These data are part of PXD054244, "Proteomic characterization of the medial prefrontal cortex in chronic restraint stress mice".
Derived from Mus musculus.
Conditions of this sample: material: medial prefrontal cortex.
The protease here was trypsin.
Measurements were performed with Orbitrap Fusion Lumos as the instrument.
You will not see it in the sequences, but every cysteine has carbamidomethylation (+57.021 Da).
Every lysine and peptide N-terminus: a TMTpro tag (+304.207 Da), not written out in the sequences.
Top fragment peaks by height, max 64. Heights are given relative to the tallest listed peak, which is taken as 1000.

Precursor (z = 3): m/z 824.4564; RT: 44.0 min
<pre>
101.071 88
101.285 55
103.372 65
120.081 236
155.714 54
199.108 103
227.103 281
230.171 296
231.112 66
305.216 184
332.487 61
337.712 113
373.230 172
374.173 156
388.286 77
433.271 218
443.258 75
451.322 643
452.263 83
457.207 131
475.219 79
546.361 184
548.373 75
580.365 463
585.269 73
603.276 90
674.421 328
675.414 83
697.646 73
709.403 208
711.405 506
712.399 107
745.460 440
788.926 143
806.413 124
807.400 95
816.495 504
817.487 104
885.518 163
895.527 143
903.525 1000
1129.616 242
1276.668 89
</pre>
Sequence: QLQAASPEFTQAAIMEK
Est. probability: 0.99
Modifications: only the fixed ones
Elemental formula: C97[13C]14H181N23[15N]4O33S
Bond coverage: 11 of 16
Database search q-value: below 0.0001
Source protein: Aromatic-L-amino-acid decarboxylase (Ddc, O88533)
Location: 166-182
Taxon: Mus musculus
Precursor neutral mass: 2470.347 Da
Stretches of unproven order: P7-E8, F9-A12, A13-I14
Peak assignments:
<pre>
101.071 88 Q immonium
101.285 55 ?
103.372 65 ?
120.081 236 F immonium
155.714 54 ?
199.108 103 int. PE-CO
227.103 281 int. PE
230.171 296 ?
231.112 66 ?
305.216 184 intact tag
332.487 61 ?
337.712 113 ?
373.230 172 ?
374.173 156 int. PEF
388.286 77 ?
433.271 218 b1
443.258 75 ?
451.322 643 y1
452.263 83 ?
457.207 131 ?
475.219 79 int. PEFT
546.361 184 b2
548.373 75 ?
580.365 463 y2
585.269 73 ?
603.276 90 int. PEFTQ
674.421 328 b3
675.414 83 ?
697.646 73 ?
709.403 208 ?
711.405 506 y3
712.399 107 ?
745.460 440 b4
788.926 143 ?
806.413 124 ?
807.400 95 ?
816.495 504 b5
817.487 104 ?
885.518 163 b6-H2O
895.527 143 y5
903.525 1000 b6
1129.616 242 b8
1276.668 89 ?
</pre>